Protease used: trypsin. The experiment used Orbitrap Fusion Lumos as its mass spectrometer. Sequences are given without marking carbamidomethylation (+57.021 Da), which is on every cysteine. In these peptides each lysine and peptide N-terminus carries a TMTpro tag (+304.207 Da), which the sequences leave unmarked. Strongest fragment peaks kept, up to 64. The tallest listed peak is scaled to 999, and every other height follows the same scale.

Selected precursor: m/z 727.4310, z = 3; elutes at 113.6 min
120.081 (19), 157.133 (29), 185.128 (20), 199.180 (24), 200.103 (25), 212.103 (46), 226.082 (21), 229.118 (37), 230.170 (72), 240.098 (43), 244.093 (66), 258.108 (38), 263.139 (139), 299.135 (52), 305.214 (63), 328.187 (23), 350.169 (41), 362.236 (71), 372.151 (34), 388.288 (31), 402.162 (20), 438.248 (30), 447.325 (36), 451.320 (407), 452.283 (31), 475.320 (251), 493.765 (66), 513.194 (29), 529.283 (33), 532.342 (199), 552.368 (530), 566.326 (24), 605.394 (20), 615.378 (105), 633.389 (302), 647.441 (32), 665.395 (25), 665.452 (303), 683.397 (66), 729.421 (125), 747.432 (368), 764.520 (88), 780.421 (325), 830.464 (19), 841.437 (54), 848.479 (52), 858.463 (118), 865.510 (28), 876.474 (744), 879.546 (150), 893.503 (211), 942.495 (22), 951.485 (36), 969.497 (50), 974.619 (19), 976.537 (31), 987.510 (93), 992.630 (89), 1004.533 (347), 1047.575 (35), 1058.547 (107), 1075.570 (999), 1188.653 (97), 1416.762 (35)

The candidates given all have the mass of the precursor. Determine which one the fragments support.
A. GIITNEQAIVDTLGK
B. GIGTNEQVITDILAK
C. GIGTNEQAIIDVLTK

C (GIGTNEQAIIDVLTK).

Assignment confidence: very high, 99%
Fragment annotation: [(157.13, "internal AI-28"), (185.13, "internal AI"), (200.10, "internal QA"), (226.08, "internal NE-18"), (229.12, "internal ID"), (240.10, "internal EQ-18"), (244.09, "internal NE"), (258.11, "internal EQ"), (305.21, "tag ion"), (328.19, "internal IDV"), (362.24, "b1"), (372.15, "internal NEQ"), (402.16, "internal GTNE"), (447.33, "a2"), (451.32, "y1"), (475.32, "b2"), (532.34, "b3"), (552.37, "y2"), (605.39, "a4"), (615.38, "b4-18"), (633.39, "b4"), (647.44, "y3-18"), (665.45, "y3"), (729.42, "b5-18"), (747.43, "b5"), (764.52, "y4"), (848.48, "a6"), (858.46, "b6-18"), (876.47, "b6"), (879.55, "y5"), (974.62, "y6-18"), (976.54, "a7"), (987.51, "b7-17"), (992.63, "y6"), (1004.53, "b7"), (1047.58, "a8"), (1058.55, "b8-17"), (1075.57, "b8"), (1188.65, "b9"), (1416.76, "b11")]